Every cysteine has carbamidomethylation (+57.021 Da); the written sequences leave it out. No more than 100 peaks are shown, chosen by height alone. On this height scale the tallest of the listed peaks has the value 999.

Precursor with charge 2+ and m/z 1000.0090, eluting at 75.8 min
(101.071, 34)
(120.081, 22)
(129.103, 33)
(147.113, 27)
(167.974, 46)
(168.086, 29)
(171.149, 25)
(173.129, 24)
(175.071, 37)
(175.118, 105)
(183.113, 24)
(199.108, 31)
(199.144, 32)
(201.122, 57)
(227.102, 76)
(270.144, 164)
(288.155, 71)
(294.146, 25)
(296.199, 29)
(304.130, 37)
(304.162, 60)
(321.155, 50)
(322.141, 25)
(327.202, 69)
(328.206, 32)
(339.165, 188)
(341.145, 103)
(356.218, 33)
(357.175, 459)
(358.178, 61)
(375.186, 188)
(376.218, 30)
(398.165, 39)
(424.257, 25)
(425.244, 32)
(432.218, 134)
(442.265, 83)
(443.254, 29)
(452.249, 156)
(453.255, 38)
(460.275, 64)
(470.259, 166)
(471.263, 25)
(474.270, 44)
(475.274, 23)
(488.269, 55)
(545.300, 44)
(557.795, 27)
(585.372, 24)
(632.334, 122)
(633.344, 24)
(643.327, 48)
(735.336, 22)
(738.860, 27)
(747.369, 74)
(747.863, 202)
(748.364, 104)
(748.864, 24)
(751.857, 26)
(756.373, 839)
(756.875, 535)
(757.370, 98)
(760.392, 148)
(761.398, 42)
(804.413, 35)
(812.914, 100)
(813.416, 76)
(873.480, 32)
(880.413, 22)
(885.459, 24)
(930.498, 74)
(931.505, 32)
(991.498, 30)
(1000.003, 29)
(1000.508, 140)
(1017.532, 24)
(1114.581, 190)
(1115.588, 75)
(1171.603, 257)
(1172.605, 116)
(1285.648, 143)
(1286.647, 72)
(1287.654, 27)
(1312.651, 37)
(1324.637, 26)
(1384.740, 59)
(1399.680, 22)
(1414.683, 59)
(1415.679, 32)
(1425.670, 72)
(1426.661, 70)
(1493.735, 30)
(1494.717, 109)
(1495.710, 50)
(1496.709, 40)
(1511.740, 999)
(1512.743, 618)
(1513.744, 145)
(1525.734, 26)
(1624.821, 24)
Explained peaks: {"101.07": "Imm-Q", "173.13": "internal SL-CO", "175.07": "b2", "175.12": "y1", "183.11": "internal SL-H2O", "199.11": "internal PE-CO", "201.12": "internal SL", "227.10": "internal PE", "270.14": "b3-H2O", "288.16": "b3", "304.16": "y2", "341.15": "internal PEN", "357.18": "b4-H2O", "358.18": "b4-H2O M+1", "375.19": "b4", "398.17": "internal PENG", "432.22": "y3", "442.27": "internal IQSI", "460.28": "a5", "470.26": "b5-H2O", "471.26": "b5-H2O M+1", "488.27": "b5", "545.30": "y4", "557.80": "y10++", "632.33": "y5", "633.34": "y5 M+1", "643.33": "y12++", "747.37": "y14-H2O++", "747.86": "y14-NH3++", "748.36": "y14-NH3++ M+1", "748.86": "y14-NH3++ M+2", "756.37": "y14++", "756.88": "y14++ M+1", "757.37": "y14++ M+2", "760.39": "y6", "761.40": "y6 M+1", "812.91": "y15++", "813.42": "y15++ M+1", "873.48": "y7", "930.50": "y8", "931.51": "y8 M+1", "991.50": "prec-NH3++", "1000.00": "prec++", "1017.53": "y9", "1114.58": "y10", "1115.59": "y10 M+1", "1171.60": "y11", "1172.61": "y11 M+1", "1285.65": "y12", "1286.65": "y12 M+1", "1287.65": "y12 M+2", "1414.68": "y13", "1415.68": "y13 M+1", "1493.74": "y14-H2O", "1494.72": "y14-NH3", "1495.71": "y14-NH3 M+1", "1496.71": "y14-NH3 M+2", "1511.74": "y14", "1512.74": "y14 M+1", "1513.74": "y14 M+2", "1624.82": "y15"}
Suggested sequence: SSLSLPENGPSGIQSIQER, almost certain, 99%
Bonds covered: 17 of 18; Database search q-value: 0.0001; Measured neutral mass: 1998.003 Da; Residues whose order the peaks leave open: none

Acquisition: Material from Marchantia polymorpha was analysed. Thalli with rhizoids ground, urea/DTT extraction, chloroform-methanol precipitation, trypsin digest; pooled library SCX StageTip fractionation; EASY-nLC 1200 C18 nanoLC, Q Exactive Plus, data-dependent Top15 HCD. Conditions of this sample: run type: fraction series; material: thallus with rhizoids; pooled conditions: Tak-1, Tak-2, Mpfer-1, Mpmri-1; extract: strong cation exchange fractionation; fraction: SCX fraction 6. The protease used was trypsin. Fragmentation was carried out by HCD, with Q Exactive Plus as the instrument.